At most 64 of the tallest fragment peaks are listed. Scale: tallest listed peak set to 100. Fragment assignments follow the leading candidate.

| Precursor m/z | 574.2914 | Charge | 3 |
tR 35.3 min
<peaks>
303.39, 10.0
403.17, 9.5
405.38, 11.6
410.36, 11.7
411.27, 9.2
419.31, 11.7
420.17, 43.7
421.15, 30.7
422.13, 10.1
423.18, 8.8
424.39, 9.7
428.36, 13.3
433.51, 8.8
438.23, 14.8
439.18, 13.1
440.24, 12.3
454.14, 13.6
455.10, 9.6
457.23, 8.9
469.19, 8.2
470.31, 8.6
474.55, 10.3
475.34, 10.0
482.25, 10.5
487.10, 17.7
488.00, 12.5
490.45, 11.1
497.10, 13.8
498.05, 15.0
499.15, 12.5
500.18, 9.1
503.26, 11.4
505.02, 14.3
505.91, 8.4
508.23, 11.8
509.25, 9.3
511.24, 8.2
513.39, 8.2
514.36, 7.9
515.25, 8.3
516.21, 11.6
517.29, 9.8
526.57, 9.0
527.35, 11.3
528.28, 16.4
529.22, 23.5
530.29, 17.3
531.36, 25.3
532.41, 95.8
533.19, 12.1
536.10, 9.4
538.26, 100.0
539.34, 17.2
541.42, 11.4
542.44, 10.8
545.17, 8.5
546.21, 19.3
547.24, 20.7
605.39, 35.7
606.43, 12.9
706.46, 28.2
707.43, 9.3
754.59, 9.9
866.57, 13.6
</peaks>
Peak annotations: 605.39 y5 | 706.46 y6 | 866.57 y7 | 428.36 b7^2+ | 508.23 y4 or b8^2+ | 606.43 y5 iso1 | 707.43 y6 iso1
Best hit: QKELENLC(cam)TPIM(ox)TK
Chance of being right: 98%
Alternatives: -
Mods: carbamidomethylation on C8 and oxidation on M12; Chemical formula: C72H125N19O25S2; Matched intensity: 12%; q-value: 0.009; Observed mass: 1719.852 Da; Order taken from the database: Q1-L7, P10-K14

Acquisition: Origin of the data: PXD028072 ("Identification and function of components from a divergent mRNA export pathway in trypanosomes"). The sample originates from Trypanosoma cruzi Dm28c. Recorded for this sample: strain: Dm28c; genotype: wild type. Peptides were produced with trypsin as the protease. Acquisition was done on LTQ Orbitrap XL ETD. Fragment tolerance: 0.5 m/z.